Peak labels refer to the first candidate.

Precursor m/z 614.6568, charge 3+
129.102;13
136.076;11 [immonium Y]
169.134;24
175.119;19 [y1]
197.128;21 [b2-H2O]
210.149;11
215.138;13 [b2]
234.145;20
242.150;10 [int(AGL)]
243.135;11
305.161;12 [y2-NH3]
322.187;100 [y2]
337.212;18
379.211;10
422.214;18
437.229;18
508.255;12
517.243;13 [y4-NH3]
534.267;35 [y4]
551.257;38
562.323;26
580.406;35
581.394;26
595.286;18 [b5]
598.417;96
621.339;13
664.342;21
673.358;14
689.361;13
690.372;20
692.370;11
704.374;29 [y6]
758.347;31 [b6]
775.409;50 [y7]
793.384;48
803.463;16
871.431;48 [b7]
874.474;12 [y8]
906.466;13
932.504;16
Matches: {"TLNHEYLPVAGLPDFR": "almost certain"}
Modifications: none; Mass error: +0.8 ppm; Bonds covered: 10 of 15; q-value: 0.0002; From protein: Aspartate aminotransferase (RRG08_034742, A0AAE0Y369); Species: Elysia crispata; Stretches of unproven order: T1-L2, N3-E5, G11-L12, P13-D14

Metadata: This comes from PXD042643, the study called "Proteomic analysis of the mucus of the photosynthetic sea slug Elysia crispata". Organism of origin: Elysia crispata. Conditions of this sample: material: mucus; time: adult. Peptides were generated by digestion with trypsin. The fragmentation method was HCD, and the measurements were made on Q Exactive.